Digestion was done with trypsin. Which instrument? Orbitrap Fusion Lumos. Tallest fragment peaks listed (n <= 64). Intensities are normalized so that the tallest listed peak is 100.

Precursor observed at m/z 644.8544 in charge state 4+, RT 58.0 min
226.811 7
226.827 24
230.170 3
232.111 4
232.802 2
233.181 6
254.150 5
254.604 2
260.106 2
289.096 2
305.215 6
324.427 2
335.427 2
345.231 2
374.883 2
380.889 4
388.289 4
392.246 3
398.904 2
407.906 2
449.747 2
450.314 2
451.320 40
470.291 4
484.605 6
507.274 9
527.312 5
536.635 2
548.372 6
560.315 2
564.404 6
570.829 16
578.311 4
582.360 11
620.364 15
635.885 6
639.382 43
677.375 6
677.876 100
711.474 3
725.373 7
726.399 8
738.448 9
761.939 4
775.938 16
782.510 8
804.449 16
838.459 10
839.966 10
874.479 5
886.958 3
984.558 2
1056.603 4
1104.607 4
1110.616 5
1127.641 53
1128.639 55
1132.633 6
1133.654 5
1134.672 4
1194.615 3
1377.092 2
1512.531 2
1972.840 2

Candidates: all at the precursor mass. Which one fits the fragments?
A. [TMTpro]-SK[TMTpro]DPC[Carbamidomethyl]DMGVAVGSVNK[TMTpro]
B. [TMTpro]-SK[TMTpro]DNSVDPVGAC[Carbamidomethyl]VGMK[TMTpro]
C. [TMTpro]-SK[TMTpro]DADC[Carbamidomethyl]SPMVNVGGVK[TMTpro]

Choose B, [TMTpro]-SK[TMTpro]DNSVDPVGAC[Carbamidomethyl]VGMK[TMTpro].

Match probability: 0.99
Annotated peaks:
int. C[Carbamidomethyl]V-CO	232.111
int. PVG	254.150
int. C[Carbamidomethyl]V	260.106
int. GAC[Carbamidomethyl]	289.096
whole tag	305.215
b(1)	392.246
y(5) 2+	449.747
y(1)	451.320
b(3) 2+	470.291
b(4) 2+	527.312
b(5) 2+	570.829
y(2)	582.360
b(6) 2+	620.364
y(3)	639.382
b(7) 2+	677.876
b(8) 2+	726.399
y(4)	738.448
b(9) 2+	775.938
b(10) 2+	804.449
b(11) 2+	839.966